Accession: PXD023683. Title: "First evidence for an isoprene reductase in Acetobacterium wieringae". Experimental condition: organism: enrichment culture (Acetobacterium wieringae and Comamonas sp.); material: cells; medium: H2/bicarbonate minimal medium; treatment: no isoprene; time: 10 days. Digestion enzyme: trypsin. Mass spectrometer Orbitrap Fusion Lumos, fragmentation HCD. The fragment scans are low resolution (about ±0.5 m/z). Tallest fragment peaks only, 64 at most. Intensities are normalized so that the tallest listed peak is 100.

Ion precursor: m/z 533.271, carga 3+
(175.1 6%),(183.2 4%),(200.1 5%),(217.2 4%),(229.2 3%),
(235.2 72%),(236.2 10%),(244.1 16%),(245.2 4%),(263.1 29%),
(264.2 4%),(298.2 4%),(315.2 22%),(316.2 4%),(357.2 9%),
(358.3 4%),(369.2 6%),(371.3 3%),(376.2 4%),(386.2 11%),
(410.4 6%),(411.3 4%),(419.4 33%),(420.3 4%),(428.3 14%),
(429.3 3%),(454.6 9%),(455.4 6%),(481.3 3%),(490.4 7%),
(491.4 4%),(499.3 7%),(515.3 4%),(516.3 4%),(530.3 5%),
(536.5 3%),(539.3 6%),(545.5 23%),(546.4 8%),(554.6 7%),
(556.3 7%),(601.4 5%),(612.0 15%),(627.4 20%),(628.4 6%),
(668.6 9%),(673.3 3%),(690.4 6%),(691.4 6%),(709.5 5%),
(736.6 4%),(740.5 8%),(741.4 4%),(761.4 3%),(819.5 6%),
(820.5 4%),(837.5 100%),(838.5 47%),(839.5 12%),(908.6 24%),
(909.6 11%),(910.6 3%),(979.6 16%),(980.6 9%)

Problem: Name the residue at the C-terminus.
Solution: Lysine (K).

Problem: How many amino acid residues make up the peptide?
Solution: Residue count: 15.

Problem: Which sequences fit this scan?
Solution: DFLDQAAPLAQGSHK
Confidence in the match: confident

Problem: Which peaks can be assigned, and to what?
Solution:
ion	m/z
y3	371.3
y4	428.3
y5	556.3
y6	627.4
y7	740.5
y8	837.5
y8 2+	419.4
y9	908.6
y9 2+	454.6
y10	979.6
y10 2+	490.4
y12 2+	612.0
y13 2+	668.6
b2	263.1
b3	376.2
b6	690.4
b7	761.4
y5-NH3	539.3
y8-H2O	819.5
y11-H2O 2+	545.5
b5-H2O	601.4
b6-NH3	673.3
a2	235.2
y4 M+1	429.3
y6 M+1	628.4
y7 M+1	741.4
y8 M+1	838.5
y9 M+1	909.6
y10 M+1	980.6

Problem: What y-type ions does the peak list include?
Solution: y3, y4, y5, y6, y7, y8, y9, y10, y12 and y13.

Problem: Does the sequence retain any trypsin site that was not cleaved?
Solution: No, none.

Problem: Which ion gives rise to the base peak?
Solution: m/z 837.5 = y8; the last 8 residues (PLAQGSHK), charge 1+.